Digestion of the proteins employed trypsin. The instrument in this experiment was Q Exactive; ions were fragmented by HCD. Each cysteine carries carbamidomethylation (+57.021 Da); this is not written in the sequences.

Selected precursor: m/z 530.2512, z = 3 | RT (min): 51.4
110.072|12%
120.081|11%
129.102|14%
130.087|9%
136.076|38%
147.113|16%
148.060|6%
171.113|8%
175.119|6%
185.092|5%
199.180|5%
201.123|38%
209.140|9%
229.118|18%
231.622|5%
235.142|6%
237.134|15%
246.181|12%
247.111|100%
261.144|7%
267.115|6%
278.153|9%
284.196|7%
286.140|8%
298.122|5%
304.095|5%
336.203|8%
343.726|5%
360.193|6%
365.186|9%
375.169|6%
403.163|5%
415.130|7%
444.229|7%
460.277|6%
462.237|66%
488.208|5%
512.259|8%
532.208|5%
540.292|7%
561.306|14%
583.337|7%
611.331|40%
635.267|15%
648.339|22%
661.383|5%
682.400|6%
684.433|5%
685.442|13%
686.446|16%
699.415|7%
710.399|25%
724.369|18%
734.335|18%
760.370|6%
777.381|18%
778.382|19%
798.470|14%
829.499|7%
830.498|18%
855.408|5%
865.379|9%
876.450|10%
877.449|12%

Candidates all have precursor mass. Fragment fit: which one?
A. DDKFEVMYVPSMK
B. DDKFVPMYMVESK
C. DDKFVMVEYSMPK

A, that is, DDKFEVMYVPSMK.

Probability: 99%
Fragment ions:
- 120.081: imm. F
- 129.102: y1-H2O
- 130.087: y1-NH3
- 136.076: imm. Y
- 147.113: y1
- 231.622: y4 2+
- 278.153: y2
- 360.193: int(YVP)
- 365.186: y3
- 444.229: y4-H2O
- 462.237: y4
- 488.208: b4-H2O
- 561.306: y5
- 635.267: b5
- 724.369: y6
- 734.335: b6
- 855.408: y7
- 865.379: b7
Likely also present: HVVFGAVVEGMDVVK/3 at m/z 529.29, with b2 237.134, y2 246.181, b3 336.203, y4 460.277, b5 540.292, b6 611.331, y6 648.339, b7 710.399, y7 777.381, y8 876.450